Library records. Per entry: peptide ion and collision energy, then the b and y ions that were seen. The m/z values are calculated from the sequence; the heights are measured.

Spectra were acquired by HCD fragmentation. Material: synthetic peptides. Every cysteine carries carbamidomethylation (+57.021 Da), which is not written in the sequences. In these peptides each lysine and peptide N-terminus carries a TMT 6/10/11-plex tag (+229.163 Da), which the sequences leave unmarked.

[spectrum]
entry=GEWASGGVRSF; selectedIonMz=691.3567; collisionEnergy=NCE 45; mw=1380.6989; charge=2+
No.	mz	relative abundance	annotation
1	166.086	280	y1
2	253.118	160	y2
3	287.192	430	b1
4	409.219	100	y3
5	416.234	999	b2
6	508.288	30	y4
7	565.309	80	y5
8	602.314	480	b3
9	608.817	20	b10 2+
10	622.331	70	y6
11	673.351	390	b4
12	709.363	80	y7
13	760.383	130	b5
14	780.400	100	y8
15	817.404	190	b6
16	874.426	430	b7
17	966.479	110	y9
18	973.494	60	b8
19	1095.522	30	y10

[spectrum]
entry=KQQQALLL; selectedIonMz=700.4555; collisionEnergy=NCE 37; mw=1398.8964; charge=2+
No.	mz	relative abundance	annotation
1	245.186	30	y2
2	486.306	549	b4 2+
3	521.824	999	b5 2+
4	578.366	629	b6 2+
5	587.428	30	b1
6	634.908	160	b7 2+
7	715.487	20	b2
8	843.545	20	b3
9	971.604	30	b4
10	1042.641	30	b5
11	1155.725	20	b6

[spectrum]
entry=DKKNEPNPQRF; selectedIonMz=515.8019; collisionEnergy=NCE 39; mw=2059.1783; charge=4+
No.	mz	relative abundance	annotation
1	166.086	60	y1
2	274.153	50	y4 2+
3	322.187	70	y2
4	345.197	200	b1
5	351.731	50	b2 2+
6	353.909	60	b3 3+
7	379.701	30	y6 2+
8	391.923	180	b4 3+
9	434.938	799	b5 3+
10	450.246	50	y3
11	467.289	170	b6 3+
12	505.303	999	b7 3+
13	537.654	70	b8 3+
14	547.299	330	y4
15	572.670	110	y10 3+
16	580.340	170	b9 3+
17	651.903	100	b5 2+
18	661.342	70	y5
19	757.451	110	b7 2+
20	758.394	350	y6
21	887.437	30	y7
22	1001.480	20	y8